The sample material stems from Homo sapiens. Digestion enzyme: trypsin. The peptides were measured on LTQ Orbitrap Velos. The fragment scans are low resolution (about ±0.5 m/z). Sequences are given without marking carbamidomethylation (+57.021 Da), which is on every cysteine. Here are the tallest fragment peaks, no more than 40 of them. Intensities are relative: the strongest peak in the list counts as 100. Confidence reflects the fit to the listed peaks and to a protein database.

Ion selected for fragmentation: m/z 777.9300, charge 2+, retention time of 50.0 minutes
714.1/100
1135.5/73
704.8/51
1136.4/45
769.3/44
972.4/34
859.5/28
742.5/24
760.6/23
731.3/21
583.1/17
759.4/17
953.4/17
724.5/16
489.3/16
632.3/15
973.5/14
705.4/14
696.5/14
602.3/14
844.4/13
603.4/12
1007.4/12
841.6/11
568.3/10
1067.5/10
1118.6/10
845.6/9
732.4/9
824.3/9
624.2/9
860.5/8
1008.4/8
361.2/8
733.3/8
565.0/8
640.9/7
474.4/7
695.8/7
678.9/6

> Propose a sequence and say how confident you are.
GAYKYIQELWRK (secure, 99%)

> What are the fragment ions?
714.1 (y10++) | 1135.5 (y8) | 704.8 (b11++ or y10-H2O++) | 1136.4 (y8 isotope) | 769.3 (p-H2O++) | 972.4 (y7) | 859.5 (y6) | 731.3 (y5) | 583.1 (b5) | 953.4 (b8) | 489.3 (y3) | 632.3 (y9++) | 973.5 (y7 isotope) | 696.5 (b6) | 602.3 (y4) | 568.3 (y8++) | 1118.6 (y8-NH3) | 732.4 (y5 isotope) | 824.3 (b7) | 860.5 (y6 isotope) | 565.0 (b5-H2O)

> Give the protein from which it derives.
Large ribosomal subunit protein eL15 (RPL15, P61313), residues 2 to 13.

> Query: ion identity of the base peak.
The m/z 714.1 peak is y10++, meaning the last 10 residues (YKYIQELWRK), charge 2+.